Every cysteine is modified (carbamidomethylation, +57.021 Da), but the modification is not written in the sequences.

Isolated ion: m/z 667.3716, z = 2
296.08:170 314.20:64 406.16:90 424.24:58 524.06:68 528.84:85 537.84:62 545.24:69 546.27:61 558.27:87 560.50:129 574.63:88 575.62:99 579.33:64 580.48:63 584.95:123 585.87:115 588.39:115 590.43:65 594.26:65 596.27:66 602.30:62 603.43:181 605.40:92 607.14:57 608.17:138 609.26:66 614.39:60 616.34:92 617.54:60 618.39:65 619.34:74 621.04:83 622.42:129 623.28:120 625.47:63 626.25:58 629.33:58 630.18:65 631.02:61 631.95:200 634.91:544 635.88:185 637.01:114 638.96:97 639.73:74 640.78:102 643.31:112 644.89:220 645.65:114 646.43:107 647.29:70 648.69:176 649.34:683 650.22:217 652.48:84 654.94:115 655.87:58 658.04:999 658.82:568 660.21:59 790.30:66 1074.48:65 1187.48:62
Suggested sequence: ASTSKQQETLIK, 0.35 or other, 0.65
Peak identities:
ion	m/z
precursor-H2O++	658.04
y11++	631.95
y5 or b6	603.43
y10++	588.39
b11	1187.48

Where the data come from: Recorded for this sample: run type: standard; material: synthetic tryptic peptide pool. Instrument: Orbitrap Fusion ETD (fragmentation by CID). Expect fragment mass errors of up to 0.5 m/z. No biological sample was used; the peptides were synthesised.